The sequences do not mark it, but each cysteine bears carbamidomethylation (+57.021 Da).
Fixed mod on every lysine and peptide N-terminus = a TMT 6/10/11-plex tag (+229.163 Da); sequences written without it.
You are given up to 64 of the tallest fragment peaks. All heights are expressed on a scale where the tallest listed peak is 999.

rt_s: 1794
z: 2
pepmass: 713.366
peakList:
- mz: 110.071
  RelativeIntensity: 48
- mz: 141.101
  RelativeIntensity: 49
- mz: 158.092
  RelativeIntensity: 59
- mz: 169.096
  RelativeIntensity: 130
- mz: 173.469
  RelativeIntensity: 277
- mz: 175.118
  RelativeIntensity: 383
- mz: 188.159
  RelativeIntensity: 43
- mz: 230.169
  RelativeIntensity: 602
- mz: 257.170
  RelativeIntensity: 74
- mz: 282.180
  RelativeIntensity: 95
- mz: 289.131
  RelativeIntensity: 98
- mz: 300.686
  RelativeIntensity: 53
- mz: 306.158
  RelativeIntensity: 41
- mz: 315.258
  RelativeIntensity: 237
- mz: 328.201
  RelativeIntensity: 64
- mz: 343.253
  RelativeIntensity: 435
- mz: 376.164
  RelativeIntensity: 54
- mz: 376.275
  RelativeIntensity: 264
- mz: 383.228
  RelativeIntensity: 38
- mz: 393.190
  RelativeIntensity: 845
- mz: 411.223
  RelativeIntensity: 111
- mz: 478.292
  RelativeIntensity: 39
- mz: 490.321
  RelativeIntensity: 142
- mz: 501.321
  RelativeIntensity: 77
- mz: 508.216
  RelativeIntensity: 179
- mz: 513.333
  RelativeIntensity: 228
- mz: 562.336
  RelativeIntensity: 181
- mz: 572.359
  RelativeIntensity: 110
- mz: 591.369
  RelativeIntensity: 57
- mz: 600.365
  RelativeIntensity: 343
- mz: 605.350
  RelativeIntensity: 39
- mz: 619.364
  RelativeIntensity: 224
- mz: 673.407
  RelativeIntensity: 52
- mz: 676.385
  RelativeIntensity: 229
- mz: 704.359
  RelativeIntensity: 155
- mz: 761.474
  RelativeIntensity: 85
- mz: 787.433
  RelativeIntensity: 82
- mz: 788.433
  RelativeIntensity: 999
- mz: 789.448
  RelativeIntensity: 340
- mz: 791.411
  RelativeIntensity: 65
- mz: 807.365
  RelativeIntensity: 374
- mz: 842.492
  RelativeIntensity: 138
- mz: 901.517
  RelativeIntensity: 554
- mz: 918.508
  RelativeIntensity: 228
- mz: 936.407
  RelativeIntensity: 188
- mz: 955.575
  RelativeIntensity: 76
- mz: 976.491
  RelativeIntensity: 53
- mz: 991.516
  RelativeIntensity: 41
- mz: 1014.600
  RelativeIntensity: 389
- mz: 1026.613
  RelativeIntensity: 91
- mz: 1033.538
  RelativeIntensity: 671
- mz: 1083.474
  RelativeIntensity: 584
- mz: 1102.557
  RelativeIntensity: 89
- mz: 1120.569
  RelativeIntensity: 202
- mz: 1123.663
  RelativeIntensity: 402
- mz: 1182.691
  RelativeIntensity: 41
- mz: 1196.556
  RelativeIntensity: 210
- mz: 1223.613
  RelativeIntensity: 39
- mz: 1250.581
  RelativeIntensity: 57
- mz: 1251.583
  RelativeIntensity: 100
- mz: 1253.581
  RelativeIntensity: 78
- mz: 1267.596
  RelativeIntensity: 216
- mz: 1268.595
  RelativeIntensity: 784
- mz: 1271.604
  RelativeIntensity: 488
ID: LFEGIEDSMR 0.99
Mods: only the fixed ones; Theoretical neutral mass: 1424.7173 Da; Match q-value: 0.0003; Source protein: GMP synthase [glutamine-hydrolyzing] (CTHT_0036600, G0S7K1); Protein positions: 126-135; Taxon: Chaetomium thermophilum; Order not shown by the fragments: I5-E6
Annotation: {"158.092": "y1-NH3", "175.118": "y1", "230.169": "whole tag", "289.131": "y2-NH3", "306.158": "y2", "315.258": "a1", "343.253": "b1", "376.164": "y3-NH3", "393.190": "y3", "490.321": "b2", "508.216": "y4", "591.369": "a3", "619.364": "b3", "676.385": "b4", "704.359": "parent-H2O 2+", "807.365": "y7", "918.508": "b6", "936.407": "y8", "1033.538": "b7", "1083.474": "y9", "1102.557": "b8-H2O", "1120.569": "b8"}
Likely co-fragmented peptide: ISAATDIIPALEISHK (3+), giving y1 376.275, b3 501.321, y2 513.333, b4 572.359, y3 600.365, b5 673.407, b6 788.433, y5 842.492, b7 901.517, y6 955.575, b8 1014.600, y7 1026.613, y8 1123.663, b10 1182.691

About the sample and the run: Material from Thermochaetoides thermophila was analysed. Conditions of this sample: strain: CGMCC 3.17990; material: mycelium; medium: CCM medium; time: 3 days growth; temperature: 30, 50 and 55 °C mixed in one TMT set; fraction: 12. The digesting enzyme was trypsin. Acquisition details: instrument Q Exactive Plus, fragmentation HCD.